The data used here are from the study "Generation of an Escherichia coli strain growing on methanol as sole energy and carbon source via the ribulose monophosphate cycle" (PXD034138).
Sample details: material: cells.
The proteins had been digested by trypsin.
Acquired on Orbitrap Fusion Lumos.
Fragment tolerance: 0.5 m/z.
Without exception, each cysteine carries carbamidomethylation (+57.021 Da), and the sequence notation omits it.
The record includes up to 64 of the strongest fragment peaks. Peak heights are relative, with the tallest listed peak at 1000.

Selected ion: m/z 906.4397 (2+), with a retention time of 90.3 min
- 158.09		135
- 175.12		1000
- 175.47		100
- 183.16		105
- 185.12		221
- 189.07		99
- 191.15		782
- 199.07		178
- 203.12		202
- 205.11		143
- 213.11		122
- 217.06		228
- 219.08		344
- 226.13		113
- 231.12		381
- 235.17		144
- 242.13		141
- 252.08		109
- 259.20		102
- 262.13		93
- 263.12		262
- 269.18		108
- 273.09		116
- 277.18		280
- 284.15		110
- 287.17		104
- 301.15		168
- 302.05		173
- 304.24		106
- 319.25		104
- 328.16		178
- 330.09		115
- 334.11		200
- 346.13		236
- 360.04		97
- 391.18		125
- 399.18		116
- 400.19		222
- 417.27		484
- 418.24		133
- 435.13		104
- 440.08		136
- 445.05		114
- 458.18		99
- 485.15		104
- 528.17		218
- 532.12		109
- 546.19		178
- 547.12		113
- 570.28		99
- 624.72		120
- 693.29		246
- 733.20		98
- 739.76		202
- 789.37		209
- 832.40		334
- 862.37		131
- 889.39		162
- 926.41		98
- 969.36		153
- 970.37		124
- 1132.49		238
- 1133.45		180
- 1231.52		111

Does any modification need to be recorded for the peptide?
No reportable modification.

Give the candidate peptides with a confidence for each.
AFDTEVYHRFEIER (near certain, 99%)

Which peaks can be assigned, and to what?
158.09 is y1-NH3; 175.12 is y1; 191.15 is a2; 219.08 is b2; 304.24 is y2; 334.11 is b3; 399.18 is y3-H2O; 400.19 is y3-NH3; 417.27 is y3; 418.24 is y3 iso1; 435.13 is b4; 546.19 is b5-H2O or y4; 693.29 is y5; 832.40 is y6-NH3; 1132.49 is y8-NH3; 1133.45 is y8-NH3 iso1

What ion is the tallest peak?
The peak at m/z 175.12 is the ion y1, which here means the last residue (R), charge 1+.

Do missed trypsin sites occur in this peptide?
Missed cleavage count: 1; located after R9.

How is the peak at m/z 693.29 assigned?
The peak at m/z 693.29 is assigned to y5, which represents the last 5 residues (FEIER), charge 1+.